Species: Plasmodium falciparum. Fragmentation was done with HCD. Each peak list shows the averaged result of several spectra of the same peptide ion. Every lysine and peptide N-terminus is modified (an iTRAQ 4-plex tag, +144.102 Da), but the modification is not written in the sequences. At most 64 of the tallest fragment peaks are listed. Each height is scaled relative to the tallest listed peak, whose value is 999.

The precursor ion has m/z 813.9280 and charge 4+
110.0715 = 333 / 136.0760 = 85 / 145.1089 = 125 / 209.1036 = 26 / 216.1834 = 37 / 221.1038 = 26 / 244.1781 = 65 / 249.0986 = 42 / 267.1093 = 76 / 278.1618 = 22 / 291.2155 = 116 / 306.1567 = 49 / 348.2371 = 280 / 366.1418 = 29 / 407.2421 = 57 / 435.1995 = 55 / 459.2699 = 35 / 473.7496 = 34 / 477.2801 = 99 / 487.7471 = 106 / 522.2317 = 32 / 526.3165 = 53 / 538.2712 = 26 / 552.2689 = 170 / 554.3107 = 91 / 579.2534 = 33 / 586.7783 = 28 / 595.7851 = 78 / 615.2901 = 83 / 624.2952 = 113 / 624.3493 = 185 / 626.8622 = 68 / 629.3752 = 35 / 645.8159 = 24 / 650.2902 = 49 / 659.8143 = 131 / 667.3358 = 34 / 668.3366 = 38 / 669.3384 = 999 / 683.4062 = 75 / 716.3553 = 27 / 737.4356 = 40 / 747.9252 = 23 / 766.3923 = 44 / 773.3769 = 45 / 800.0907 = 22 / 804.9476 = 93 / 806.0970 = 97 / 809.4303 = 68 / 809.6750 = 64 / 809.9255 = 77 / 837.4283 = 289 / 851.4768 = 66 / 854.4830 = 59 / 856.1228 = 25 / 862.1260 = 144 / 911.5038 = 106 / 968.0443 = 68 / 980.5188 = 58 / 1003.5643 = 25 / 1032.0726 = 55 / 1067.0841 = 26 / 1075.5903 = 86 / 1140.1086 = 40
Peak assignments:
110.0715 H immonium
136.0760 Y immonium
145.1089 intact tag
209.1036 internal-AH
216.1834 a1
244.1781 b1
249.0986 internal-HE-H2O
267.1093 internal-HE
291.2155 y1
306.1567 internal-PAH
348.2371 y2
407.2421 b2
435.1995 internal-PAHE
459.2699 y3-H2O
477.2801 y3
487.7471 b7++
522.2317 internal-PAHES
526.3165 a3
552.2689 b8++
554.3107 b3
579.2534 internal-PAHESG
586.7783 b9-H2O++
595.7851 b9++
615.2901 b10-H2O++
624.2952 b10++
624.3493 y4
626.8622 y8++
629.3752 internal-NEIK
659.8143 b11++
669.3384 b4
683.4062 y9++
716.3553 b12++
737.4356 y5
747.9252 y10++
766.3923 b5
773.3769 b13++
804.9476 y11++
806.0970 y19+++
809.4303 p-H2O++++
809.6750 p-NH3++++
809.9255 p-NH3++++ isotope
837.4283 b6
851.4768 y6
854.4830 y12++
862.1260 y21+++
911.5038 y13++
968.0443 y14++
980.5188 y7
1003.5643 y15++
1032.0726 y16++
1067.0841 y17-NH3++
1075.5903 y17++
1140.1086 y18++
Top candidate: VYFDPAHESGAINVNEIKENIFEGK (prob. 99%)
Mods: only the fixed ones
Calculated monoisotopic mass: 3251.6828 Da
Matched intensity: 94%
Bond coverage: 24 of 24
Species: Plasmodium falciparum
Residues whose order the peaks leave open: none